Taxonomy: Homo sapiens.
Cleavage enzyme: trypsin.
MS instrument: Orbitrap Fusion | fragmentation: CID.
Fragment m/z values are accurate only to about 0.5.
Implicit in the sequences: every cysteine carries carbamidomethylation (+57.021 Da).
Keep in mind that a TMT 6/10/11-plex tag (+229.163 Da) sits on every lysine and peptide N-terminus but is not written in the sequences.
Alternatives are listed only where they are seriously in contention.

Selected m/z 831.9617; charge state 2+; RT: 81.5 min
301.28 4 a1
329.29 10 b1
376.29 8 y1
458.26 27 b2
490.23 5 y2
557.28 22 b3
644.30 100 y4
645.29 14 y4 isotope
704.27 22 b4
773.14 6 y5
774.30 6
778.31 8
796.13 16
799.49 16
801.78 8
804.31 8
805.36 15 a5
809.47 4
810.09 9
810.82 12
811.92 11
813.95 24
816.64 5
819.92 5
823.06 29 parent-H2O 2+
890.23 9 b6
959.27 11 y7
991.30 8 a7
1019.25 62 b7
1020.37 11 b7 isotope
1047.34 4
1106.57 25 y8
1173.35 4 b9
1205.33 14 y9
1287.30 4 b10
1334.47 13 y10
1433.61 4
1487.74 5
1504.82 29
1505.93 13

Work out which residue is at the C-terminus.
It is lysine (K).

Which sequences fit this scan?
VEVFEGEPGNK (almost certain)

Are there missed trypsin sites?
The peptide contains none.

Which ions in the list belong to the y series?
y1, y2, y4, y5, y7, y8, y9 and y10.